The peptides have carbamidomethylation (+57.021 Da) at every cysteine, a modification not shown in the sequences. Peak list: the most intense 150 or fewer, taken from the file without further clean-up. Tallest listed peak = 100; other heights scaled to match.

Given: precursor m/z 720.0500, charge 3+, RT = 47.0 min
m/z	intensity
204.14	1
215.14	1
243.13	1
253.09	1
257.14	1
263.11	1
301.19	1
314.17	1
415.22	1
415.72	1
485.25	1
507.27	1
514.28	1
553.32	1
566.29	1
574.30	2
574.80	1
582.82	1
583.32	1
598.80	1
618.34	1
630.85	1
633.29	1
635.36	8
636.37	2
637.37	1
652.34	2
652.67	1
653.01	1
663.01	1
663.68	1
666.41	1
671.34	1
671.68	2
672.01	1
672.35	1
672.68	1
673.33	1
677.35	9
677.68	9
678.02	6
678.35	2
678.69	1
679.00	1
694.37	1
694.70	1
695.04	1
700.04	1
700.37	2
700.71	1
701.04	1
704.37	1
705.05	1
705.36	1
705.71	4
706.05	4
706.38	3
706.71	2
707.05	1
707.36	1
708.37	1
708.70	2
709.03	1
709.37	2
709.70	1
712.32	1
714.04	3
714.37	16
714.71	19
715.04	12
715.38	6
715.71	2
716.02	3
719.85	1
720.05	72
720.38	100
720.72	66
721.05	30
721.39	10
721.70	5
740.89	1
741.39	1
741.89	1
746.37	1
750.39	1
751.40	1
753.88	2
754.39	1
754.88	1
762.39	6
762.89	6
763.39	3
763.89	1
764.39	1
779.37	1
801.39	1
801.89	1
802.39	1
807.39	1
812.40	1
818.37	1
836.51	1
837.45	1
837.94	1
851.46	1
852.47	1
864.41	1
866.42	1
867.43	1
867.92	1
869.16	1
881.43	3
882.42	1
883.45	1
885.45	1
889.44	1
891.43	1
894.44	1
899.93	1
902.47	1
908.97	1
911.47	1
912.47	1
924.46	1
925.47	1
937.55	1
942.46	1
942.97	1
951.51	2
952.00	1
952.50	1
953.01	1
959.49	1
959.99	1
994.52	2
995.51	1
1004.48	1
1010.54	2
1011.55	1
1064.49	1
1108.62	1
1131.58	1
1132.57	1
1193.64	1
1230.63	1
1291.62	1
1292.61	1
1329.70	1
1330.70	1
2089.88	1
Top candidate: (+43.01)-GRVETSRVVHIMDFQRGK, 99%
Mods: carbamylation on the N-terminus; Backbone bonds with an ion: 11 of 17; Organism: Homo sapiens; Measured neutral mass: 2157.128 Da
Matched peaks: 720.38 parent^3+ 13C, 720.05 parent^3+, 720.72 parent^3+ 13C2, 721.05 parent^3+ 13C3, 714.71 parent-NH3^3+ 13C, 714.37 parent-NH3^3+, 715.04 parent-NH3^3+ 13C2, 635.36 y5, 762.39 b13^2+, 762.89 b13^2+ 13C, 715.38 parent-NH3^3+ 13C3, 714.04 parent-H2O^3+, 763.39 b13^2+ 13C2, 881.43 y7, 636.37 y5 13C, 994.52 y8, 951.51 y16^2+, 753.88 b13-NH3^2+, 1010.54 b9-NH3, 574.30 b10-NH3^2+, 754.39 b13-NH3^2+ 13C, 257.14 b2, 837.45 y14^2+, 911.47 b8-NH3, 763.89 b13^2+ 13C3, 1131.58 y9, 415.22 b7^2+, 837.94 y14^2+ 13C, 750.39 y6, 574.80 b10-NH3^2+ 13C, 485.25 b4, 583.32 b10^2+ 13C, 995.51 y8 13C, 630.85 b11-NH3^2+, 1011.55 b9-NH3 13C, 582.82 b10^2+, 1329.70 y11, 618.34 y5-NH3, 864.41 y7-NH3, 415.72 b7^2+ 13C, 1230.63 y10, 812.40 b7-NH3, 637.37 y5 13C2, 204.14 y2, 566.29 y9^2+, 673.33 b6, 891.43 b15-NH3^2+, 912.47 b8-NH3 13C, 1330.70 y11 13C, 514.28 b9^2+

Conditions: The sample originates from Homo sapiens. Sample conditions: strain: U2OS; treatment: hydroxyurea; time: 24 h; extract: His10-SUMO-2 conjugate purification (denaturing). Digestion protease: trypsin. The experiment used HCD for fragmentation.